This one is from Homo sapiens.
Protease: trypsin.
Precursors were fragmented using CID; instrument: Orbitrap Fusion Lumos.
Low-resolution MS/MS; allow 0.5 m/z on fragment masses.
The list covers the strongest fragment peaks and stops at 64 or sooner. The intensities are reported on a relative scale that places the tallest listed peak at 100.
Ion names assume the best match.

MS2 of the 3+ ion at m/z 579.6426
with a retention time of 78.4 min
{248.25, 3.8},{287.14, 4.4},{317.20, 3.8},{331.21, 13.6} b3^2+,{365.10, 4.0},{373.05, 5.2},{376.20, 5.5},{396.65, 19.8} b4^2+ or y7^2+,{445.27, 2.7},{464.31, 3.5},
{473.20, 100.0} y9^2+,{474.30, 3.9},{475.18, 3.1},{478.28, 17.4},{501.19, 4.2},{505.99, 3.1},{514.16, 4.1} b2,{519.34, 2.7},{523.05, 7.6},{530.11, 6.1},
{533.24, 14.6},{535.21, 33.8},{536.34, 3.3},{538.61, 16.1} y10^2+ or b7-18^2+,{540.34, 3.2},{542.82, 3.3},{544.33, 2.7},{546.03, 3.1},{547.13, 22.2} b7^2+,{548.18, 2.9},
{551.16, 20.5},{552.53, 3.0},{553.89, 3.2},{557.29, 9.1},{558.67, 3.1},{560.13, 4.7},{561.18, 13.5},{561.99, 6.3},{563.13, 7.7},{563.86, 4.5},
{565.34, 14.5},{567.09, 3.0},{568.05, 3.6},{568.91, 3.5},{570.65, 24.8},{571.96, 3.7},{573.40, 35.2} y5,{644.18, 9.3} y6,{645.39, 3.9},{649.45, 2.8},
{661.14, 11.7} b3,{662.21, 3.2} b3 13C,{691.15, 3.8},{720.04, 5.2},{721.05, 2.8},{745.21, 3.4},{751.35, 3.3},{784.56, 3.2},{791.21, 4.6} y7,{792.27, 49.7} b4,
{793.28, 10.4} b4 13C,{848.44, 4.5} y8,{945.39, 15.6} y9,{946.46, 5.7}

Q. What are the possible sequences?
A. [TMT6plex]-HFFMPGFAPLTSR (confident)